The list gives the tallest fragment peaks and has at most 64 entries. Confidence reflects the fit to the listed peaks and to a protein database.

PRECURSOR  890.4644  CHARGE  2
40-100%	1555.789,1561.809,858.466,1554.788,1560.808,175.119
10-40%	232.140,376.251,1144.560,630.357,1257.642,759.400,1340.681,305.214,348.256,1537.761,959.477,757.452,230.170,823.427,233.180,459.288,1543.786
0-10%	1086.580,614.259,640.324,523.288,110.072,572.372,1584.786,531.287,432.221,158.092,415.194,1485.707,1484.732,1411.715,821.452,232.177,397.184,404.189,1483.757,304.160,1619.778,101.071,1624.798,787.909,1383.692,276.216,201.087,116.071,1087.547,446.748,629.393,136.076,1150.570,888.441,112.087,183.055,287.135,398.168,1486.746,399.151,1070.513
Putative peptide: [TMTpro]-AM[Oxidation]LGQAEEVVQER
Est. probability: 99%
Mods: a TMTpro tag on the N-terminus and oxidation on M2; Formula: C68[13C]7H127N19[15N]2O26S; Share of listed intensity explained: 45%; Cleavages seen: 12 of 12; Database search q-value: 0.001; Source protein: T-complex protein 1 subunit alpha (TCP1, P17987); Protein positions: 343-355; Termini: one end was not made by the enzyme; Residues whose order the peaks leave open: none
Assigned peaks: 101.07 -> imm. Q, 112.09 -> imm. R-NH3, 158.09 -> y(1)-NH3, 175.12 -> y(1), 287.14 -> y(2)-NH3, 304.16 -> y(2), 305.21 -> tag ion, 348.26 -> a(1), 376.25 -> b(1), 415.19 -> y(3)-NH3, 432.22 -> y(3), 459.29 -> b(2)-CH4SO, 523.29 -> b(2), 531.29 -> y(4), 572.37 -> b(3)-CH4SO, 629.39 -> b(4)-CH4SO, 630.36 -> y(5), 757.45 -> b(5)-CH4SO, 759.40 -> y(6), 821.45 -> b(5), 858.47 -> precursor-CH4SO 2+, 888.44 -> y(7), 959.48 -> y(8), 1070.51 -> y(9)-NH3, 1086.58 -> b(8)-CH4SO, 1087.55 -> y(9), 1144.56 -> y(10), 1150.57 -> b(8), 1257.64 -> y(11), 1340.68 -> y(12)-CH4SO

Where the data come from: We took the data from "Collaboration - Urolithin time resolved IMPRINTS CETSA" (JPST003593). Biological source: Homo sapiens. Time-resolved IMPRINTS-CETSA was used to profile changes in protein thermal stability and abundance in HEK293 cells treated with urolithin. Cells from three biological replicates treated with DMSO or urolithin for 30 min, 2 h, 6 h and 12 h were heated and multiplexed with TMT16 labels, and each multiplex was fractionated before LC-MS. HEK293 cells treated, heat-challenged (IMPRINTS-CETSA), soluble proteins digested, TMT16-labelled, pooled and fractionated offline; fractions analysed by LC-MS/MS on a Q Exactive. The sample: strain: HEK293; material: cells; fraction: 2. The enzyme used for digestion was trypsin. How were the spectra acquired? On Q Exactive, using HCD.